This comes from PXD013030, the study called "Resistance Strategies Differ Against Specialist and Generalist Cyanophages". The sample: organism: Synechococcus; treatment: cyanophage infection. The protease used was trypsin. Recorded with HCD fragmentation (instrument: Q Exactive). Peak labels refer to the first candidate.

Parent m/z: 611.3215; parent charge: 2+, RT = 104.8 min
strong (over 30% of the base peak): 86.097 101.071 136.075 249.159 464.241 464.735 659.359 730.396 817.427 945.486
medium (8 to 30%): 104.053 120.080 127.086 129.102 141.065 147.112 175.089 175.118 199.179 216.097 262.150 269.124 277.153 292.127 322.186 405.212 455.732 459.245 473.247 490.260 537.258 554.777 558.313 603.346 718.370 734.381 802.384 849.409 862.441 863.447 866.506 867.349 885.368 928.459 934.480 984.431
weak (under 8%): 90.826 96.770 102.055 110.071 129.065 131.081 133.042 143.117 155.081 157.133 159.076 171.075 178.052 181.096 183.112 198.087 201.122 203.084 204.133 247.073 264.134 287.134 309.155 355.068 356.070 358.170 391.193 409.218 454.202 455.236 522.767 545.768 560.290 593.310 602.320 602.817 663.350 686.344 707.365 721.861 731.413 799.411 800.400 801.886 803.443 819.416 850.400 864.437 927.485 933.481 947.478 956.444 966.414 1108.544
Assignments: 86.097 = L/I immonium, 101.071 = Q immonium, 110.071 = H immonium, 120.080 = F immonium, 131.081 = int SA-CO, 136.075 = Y immonium, 141.065 = int SA-H2O, 159.076 = int SA, 175.118 = y1, 183.112 = int TV-H2O, 198.087 = int QS-H2O, 201.122 = int TV, 216.097 = int QS, 249.159 = a2, 264.134 = int YQ-CO, 269.124 = int QSA-H2O, 277.153 = b2, 287.134 = int QSA, 292.127 = int YQ, 322.186 = y2, 405.212 = b3, 409.218 = y7++, 459.245 = y3, 464.241 = y8-H2O++, 464.735 = y8-NH3++, 473.247 = y8++, 545.768 = y9-H2O++, 554.777 = y9++, 558.313 = y4, 602.320 = precursor-H2O++, 602.817 = precursor-H2O++ isotope, 659.359 = y5, 730.396 = y6, 799.411 = y7-H2O, 800.400 = y7-NH3, 817.427 = y7, 928.459 = y8-NH3, 945.486 = y8, 1108.544 = y9
Sequences that fit:
- LYQSATVHFR | 99%
Modifications: none
Elemental formula: C56H84N16O15
Calculated mass: 1220.6302 Da
Precursor error: -1.4 ppm
Intensity explained: 67%
Cleavages seen: 9 of 9
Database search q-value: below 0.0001
Residues the ladder does not order: none